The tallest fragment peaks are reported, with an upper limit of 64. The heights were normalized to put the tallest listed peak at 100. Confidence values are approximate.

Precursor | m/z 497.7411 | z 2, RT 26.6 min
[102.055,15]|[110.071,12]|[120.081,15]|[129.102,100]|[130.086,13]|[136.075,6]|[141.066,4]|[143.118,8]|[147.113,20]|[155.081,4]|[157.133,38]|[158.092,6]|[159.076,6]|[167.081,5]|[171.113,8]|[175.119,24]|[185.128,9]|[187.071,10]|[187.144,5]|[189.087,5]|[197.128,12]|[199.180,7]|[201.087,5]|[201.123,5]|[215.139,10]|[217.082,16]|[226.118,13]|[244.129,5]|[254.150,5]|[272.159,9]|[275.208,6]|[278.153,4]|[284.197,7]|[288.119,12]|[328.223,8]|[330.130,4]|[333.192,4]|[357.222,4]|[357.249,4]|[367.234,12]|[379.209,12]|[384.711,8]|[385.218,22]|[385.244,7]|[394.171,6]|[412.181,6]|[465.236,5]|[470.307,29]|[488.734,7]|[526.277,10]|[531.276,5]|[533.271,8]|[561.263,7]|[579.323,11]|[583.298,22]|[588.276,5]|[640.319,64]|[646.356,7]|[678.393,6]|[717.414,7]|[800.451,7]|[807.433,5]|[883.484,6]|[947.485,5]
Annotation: 175.119 (y1), 379.209 (y3), 526.277 (y4), 583.298 (y5), 640.319 (y6), 384.711 (y7^2+), 412.181 (b4), 158.092 (y1-17), 394.171 (b4-18), 488.734 (p-18^2+), 120.081 (F immonium)
Top candidate: [-17.0265]-QDKGGFGFR
Conf.: 0.99
PTMs: cyclisation to pyroglutamate on the N-terminus; Mass error: +0.8 ppm; Matched intensity: 24%; Bonds covered: 6 of 8; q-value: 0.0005; Measured neutral mass: 993.468 Da

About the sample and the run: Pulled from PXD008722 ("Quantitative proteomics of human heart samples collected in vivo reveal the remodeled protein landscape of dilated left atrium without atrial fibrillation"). The origin of the sample is Homo sapiens. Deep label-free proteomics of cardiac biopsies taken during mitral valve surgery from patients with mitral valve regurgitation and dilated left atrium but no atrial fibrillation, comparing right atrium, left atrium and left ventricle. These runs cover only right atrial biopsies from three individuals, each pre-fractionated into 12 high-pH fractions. Sample details: material: right atrium biopsy; clinical group: mitral valve regurgitation; fraction: 10. Proteins were subjected to digestion with trypsin. Instrument = Q Exactive; fragmentation = HCD.